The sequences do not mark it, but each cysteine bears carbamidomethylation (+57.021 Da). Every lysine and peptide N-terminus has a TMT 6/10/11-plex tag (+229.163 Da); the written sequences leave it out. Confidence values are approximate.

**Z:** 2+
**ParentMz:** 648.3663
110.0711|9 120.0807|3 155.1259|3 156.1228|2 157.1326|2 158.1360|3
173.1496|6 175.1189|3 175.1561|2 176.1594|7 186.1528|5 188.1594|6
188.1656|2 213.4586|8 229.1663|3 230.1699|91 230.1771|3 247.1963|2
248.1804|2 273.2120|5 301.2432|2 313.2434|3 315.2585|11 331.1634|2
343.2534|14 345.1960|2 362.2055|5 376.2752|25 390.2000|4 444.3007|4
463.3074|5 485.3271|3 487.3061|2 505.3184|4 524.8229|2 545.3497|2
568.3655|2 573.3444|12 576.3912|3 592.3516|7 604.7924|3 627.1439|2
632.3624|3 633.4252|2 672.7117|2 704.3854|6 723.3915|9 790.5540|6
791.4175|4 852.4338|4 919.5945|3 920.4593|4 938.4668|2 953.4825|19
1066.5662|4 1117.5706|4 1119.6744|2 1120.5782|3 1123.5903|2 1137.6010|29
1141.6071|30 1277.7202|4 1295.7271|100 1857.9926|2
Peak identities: 376.2752 (y1+) | 505.3184 (y2+) | 592.3516 (y3+) | 723.3915 (y4+) | 852.4338 (y5+) | 953.4825 (y6+) | 343.2534 (b1+) | 444.3007 (b2+) | 573.3444 (b3+) | 704.3854 (b4+) | 791.4175 (b5+) | 920.4593 (b6+) | 487.3061 (y2-H2O+) | 315.2585 (a1+) | 545.3497 (a3+) | 1295.7271 (parent+) | 230.1699 (intact tag)
Proposed sequence: ITEMSEK, confident
Molecular formula: C50[13C]8H100N10[15N]2O18S
Calculated monoisotopic mass: 1294.7208 Da
Error: -2.1 ppm
Bonds covered: 6 of 6
Taxon: Homo sapiens

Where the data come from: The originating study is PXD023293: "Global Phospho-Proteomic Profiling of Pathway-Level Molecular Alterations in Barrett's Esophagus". The sample is from Homo sapiens. Recorded for this sample: material: esophageal biopsy; multiplexed: Barrett's esophagus, paired adjacent normal and non-Barrett's control biopsies. Cleaved with trypsin. These spectra were measured on Q Exactive HF-X. Charge deconvolution was applied to those fragments whose charge was readable.